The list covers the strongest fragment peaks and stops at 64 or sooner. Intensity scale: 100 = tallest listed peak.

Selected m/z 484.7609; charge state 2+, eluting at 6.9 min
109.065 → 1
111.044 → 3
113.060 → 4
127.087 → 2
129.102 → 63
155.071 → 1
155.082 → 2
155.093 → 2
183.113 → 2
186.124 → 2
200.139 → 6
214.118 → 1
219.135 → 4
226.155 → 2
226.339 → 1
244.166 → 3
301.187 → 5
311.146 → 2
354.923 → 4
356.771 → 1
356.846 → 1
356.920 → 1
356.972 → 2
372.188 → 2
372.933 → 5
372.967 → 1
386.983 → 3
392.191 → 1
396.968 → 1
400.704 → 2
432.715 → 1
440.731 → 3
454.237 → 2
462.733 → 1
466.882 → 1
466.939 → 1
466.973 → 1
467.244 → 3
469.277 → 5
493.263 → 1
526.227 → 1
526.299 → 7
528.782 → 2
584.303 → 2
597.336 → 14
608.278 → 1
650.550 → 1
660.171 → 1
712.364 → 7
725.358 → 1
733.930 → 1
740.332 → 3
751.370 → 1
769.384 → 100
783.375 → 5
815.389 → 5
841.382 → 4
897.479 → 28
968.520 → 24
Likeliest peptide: AKGDAGPAGPK
Confidence: very high
Molecular formula: C41H69N13O14
Mass error: -1.5 ppm
Intensity explained: 78%
Cleavages seen: 8 of 10
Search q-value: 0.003
Peptide ends: one end was not made by the enzyme
Stretches of unproven order: P7-A8, P10-K11
Fragment ions: int GP-CO (127.087), y1-H2O (129.102), int GP (155.082), b2-NH3 (183.113), int KG (186.124), b2 (200.139), y2-H2O (226.155), y2 (244.166), y3 (301.187), b4 (372.188), y10-NH3 2+ (440.731), y5 (469.277), y6 (526.299), y7 (597.336), y8 (712.364), b9 (725.358), y9-H2O (751.370), y9 (769.384), y10 (897.479), precursor (968.520)

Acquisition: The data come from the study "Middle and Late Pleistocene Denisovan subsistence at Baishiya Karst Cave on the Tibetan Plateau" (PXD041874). The sample: material: bone; setting: modern reference specimen. Proteolysis was carried out with trypsin. Source instrument: Orbitrap Exploris 480.